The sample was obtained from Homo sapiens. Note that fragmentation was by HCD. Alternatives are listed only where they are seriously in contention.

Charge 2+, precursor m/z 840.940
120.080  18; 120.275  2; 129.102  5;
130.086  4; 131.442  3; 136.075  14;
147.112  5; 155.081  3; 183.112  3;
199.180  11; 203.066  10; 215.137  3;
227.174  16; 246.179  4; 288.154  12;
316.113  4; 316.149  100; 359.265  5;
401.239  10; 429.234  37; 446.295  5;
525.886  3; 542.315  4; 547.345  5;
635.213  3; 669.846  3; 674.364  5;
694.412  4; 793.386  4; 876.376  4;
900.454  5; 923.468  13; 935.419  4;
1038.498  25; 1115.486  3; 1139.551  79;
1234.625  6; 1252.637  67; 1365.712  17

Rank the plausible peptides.
SDIILTDDNFTSIVK - 99%

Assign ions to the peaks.
b3 = 316.149; y10 = 1139.551; y11 = 1252.637; b4 = 429.234; y9 = 1038.498; imm F = 120.080; y12 = 1365.712; II internal = 227.174; y8 = 923.468; a3 = 288.154; II-CO internal = 199.180; b2 = 203.066; a4 = 401.239; y11-H2O = 1234.625; y5 = 547.345; y4 = 446.295; y1 = 147.112; y3 = 359.265; y1-H2O = 129.102; y12-H2O²⁺ = 674.364; y2 = 246.179; y6 = 694.412; y1-NH3 = 130.086; b5 = 542.315; LT internal = 215.137

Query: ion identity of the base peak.
m/z: 316.149 | Ion: b3 | Description: the first 3 residues (SDI), charge 1+

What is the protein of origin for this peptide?
Plasma membrane calcium-transporting ATPase 3 (ATP2B3, Q16720), residues 823 to 837; number of other genes with the same peptide: 2.

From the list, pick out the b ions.
b2, b3, b4 and b5.